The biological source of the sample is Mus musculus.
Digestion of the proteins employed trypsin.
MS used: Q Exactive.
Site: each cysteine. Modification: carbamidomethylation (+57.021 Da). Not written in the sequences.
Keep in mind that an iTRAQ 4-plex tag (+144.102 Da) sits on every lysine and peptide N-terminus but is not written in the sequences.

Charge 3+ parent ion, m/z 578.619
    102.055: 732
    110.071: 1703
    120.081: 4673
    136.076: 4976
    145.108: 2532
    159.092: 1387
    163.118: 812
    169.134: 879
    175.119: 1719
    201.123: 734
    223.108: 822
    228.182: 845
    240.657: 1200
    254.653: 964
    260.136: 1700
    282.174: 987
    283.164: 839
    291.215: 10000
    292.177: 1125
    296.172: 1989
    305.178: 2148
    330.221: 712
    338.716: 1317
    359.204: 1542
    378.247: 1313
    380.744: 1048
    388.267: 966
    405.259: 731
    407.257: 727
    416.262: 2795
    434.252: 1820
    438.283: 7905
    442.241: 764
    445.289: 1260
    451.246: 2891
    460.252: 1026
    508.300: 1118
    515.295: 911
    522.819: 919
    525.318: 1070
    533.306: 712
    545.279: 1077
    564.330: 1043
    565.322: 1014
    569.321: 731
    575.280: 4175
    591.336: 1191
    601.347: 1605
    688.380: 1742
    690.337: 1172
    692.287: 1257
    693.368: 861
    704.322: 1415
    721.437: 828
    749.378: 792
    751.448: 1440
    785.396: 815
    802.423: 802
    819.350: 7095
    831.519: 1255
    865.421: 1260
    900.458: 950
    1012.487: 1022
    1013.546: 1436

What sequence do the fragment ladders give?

For precursor m/z 578.619 and charge 3+: neutral mass 1732.835 Da.

Starting from water plus a proton (19.018), the y series reads from the C-terminus:
y1 291.215: +272.197 = K(+144.10)
y2 438.283: +147.068 = F
y3 601.347: +163.064 = Y
y4 688.380: +87.033 = S
y5 802.423: +114.043 = N
How far from the last y ion to MH+? 931.42 = a stretch that the mass alone does not identify

Starting from a proton (1.007), the b series reads from the N-terminus:
b1 260.136: +259.129 = D with the terminal +144.10
b2 359.204: +99.068 = V
b3 460.252: +101.048 = T
b4 575.280: +115.028 = D
b5 704.322: +129.042 = E
b6 819.350: +115.028 = D

Between the cleavages of b 819.350 and y 802.423, by the precursor mass: 113.08 = L/I

The matching peptide is DVTDEDLNSYFK; 1732.840 Da is its calculated mass. Caveat: nothing in these steps tells L from I.

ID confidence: 0.99
Annotated peaks:
102.06  Imm-E
120.08  Imm-F
136.08  Imm-Y
145.11  intact tag
201.12  internal VT
260.14  b1
291.22  y1
359.20  b2
438.28  y2
442.24  b3-H2O
460.25  b3
575.28  b4
601.35  y3
688.38  y4
704.32  b5
785.40  y5-NH3
802.42  y5
819.35  b6